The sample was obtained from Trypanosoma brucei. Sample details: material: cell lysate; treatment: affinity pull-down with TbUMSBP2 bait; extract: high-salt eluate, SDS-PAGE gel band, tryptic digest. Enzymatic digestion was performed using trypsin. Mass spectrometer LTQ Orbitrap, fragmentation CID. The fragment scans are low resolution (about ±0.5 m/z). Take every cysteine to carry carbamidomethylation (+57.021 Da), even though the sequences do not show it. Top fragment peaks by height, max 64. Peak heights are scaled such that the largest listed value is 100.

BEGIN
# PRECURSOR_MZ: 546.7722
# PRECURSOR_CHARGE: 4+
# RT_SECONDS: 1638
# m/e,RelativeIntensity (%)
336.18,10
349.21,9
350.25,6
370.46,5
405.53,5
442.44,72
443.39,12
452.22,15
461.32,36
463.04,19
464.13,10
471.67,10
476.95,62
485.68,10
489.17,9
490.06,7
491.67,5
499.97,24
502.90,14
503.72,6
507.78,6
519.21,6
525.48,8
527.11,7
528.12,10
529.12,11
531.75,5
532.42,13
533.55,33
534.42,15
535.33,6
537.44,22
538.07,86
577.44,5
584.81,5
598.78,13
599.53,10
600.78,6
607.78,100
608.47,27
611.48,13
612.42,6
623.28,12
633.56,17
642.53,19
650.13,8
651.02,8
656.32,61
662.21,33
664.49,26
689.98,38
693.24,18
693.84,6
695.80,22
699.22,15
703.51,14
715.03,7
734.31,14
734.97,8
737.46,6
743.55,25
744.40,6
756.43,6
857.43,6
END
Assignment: VTVHYVGTLESDGSKFDSSR
Probability correct: 99%
PTMs: none | Chemical formula: C94H146N26O34 | Theoretical neutral mass: 2183.0495 Da | Error: +4.7 ppm | Cleavages seen: 8 of 19 | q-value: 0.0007
What each peak is: 349.21 = y3 | 442.44 = y8 2+ | 499.97 = y9 2+ | 607.78 = y11 2+ | 642.53 = b12-H2O 2+ | 662.21 = y18 3+ | 664.49 = y12 2+ | 699.22 = b6 | 743.55 = y14 2+ | 756.43 = b7 | 857.43 = b8